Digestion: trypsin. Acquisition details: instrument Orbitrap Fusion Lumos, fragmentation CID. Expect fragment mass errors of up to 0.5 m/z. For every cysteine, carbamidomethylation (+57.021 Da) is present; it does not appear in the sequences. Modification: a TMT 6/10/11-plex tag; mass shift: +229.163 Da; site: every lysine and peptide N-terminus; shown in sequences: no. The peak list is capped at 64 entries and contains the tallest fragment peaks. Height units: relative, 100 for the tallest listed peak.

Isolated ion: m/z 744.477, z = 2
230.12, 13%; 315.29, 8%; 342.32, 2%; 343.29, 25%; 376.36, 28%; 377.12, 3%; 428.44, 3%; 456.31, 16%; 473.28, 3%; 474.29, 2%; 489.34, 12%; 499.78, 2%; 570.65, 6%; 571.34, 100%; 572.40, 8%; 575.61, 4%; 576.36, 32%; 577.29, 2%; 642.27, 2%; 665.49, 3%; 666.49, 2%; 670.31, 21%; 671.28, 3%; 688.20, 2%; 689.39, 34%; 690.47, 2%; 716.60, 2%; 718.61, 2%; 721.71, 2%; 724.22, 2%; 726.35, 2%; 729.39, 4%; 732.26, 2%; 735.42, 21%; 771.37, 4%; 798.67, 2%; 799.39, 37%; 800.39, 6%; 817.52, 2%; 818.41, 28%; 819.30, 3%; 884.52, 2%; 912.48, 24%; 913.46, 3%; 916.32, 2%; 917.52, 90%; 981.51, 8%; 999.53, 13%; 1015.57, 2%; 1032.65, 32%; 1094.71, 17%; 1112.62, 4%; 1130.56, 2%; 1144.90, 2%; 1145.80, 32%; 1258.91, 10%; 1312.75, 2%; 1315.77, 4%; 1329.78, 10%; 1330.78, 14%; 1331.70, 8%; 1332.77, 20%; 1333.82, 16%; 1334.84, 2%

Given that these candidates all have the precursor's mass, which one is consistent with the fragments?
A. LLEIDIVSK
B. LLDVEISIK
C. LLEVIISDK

B (LLDVEISIK).

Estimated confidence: very strong, 99%
Fragment ions:
mz,ion
571.34,b(3)
917.52,y(6)
799.39,b(5)
689.39,y(4)
1032.65,y(7)
1145.80,y(8)
576.36,y(3)
818.41,y(5)
376.36,y(1)
343.29,b(1)
912.48,b(6)
735.42,precursor-H2O++
670.31,b(4)
1094.71,b(8)-H2O
456.31,b(2)
999.53,b(7)
489.34,y(2)
315.29,a(1)
572.40,b(3) iso1
981.51,b(7)-H2O
1112.62,b(8)
771.37,a(5)
671.28,b(4) iso1
819.30,y(5) iso1
913.46,b(6) iso1
428.44,a(2)
690.47,y(4) iso1
577.29,y(3) iso1
884.52,a(6)
1015.57,y(7)-NH3